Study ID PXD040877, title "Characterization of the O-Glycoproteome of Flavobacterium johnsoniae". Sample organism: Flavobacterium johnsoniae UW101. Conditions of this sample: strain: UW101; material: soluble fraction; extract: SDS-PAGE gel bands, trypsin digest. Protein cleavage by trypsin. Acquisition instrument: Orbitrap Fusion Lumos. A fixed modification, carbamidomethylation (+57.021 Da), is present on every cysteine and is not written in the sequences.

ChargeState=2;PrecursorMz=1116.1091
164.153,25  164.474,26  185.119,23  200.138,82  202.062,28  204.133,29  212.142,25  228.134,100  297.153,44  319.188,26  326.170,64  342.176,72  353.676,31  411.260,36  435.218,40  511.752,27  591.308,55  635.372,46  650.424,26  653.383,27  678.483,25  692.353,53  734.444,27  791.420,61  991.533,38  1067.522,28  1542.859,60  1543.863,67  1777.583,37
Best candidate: NINVTFPLDILTVVTGVSGSGK (prob. 0.90)
PTMs: none | Formula: C100H167N25O32 | Calculated mass: 2230.2209 Da | Precursor mass error: -7.7 ppm | Explained intensity: 61% | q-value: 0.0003 | Protein match: UvrABC system protein A (Fjoh_2429, A5FH69) | Position in protein: 613-634 | Organism: Flavobacterium johnsoniae
Fragment assignments:
164.153,25(?)  164.474,26(?)  185.119,23(?)  200.138,82(a2)  202.062,28(?)  204.133,29(y2)  212.142,25(?)  228.134,100(b2)  297.153,44(?)  319.188,26(?)  326.170,64(int(PLD))  342.176,72(b3)  353.676,31(?)  411.260,36(?)  435.218,40(y5)  511.752,27(?)  591.308,55(y7)  635.372,46(?)  650.424,26(?)  653.383,27(int(PLDILT))  678.483,25(?)  692.353,53(y8)  734.444,27(?)  791.420,61(y9)  991.533,38(y11)  1067.522,28(?)  1542.859,60(y16)  1543.863,67(y16 M+1)  1777.583,37(?)